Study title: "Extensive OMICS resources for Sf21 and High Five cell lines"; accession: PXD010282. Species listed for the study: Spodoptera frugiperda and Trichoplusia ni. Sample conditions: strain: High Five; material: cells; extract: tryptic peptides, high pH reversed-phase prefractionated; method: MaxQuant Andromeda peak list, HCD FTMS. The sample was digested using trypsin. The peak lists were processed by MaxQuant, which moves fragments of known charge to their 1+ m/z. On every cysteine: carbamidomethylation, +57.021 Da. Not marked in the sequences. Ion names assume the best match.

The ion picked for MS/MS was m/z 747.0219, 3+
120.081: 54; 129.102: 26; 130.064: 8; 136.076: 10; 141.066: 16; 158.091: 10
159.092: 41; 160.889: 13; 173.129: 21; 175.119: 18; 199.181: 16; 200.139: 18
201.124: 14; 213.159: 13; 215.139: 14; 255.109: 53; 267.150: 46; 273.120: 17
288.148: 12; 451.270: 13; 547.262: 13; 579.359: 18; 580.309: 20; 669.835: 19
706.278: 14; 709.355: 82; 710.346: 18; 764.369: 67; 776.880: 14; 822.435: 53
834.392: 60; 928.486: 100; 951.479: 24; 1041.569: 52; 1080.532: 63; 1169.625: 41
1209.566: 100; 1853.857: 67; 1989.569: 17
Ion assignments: y1 (175.12); y3 (451.27); y4 (580.31); y5 (709.36); y6 (822.44); y7 (951.48); y8 (1080.53); y9 (1209.57); y12^2 (776.88); y13^2 (834.39); y14 (1853.86); b3 (273.12); y1-NH3 (158.09); b2-H2O (141.07); b3-H2O (255.11); Imm-Y (136.08); Imm-W (159.09)
Putative peptide: GTNLWDSQKEEEIEEYLR
Match confidence: 99%
Next best: none
Modifications: none; Elemental formula: C97H147N25O36; Monoisotopic mass: 2238.0441 Da; Share of listed intensity explained: 52%; Bonds covered: 12 of 17; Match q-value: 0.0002; Observed mass: 2238.044 Da; Stretches of unproven order: G1-N3, S7-K9, Y16-L17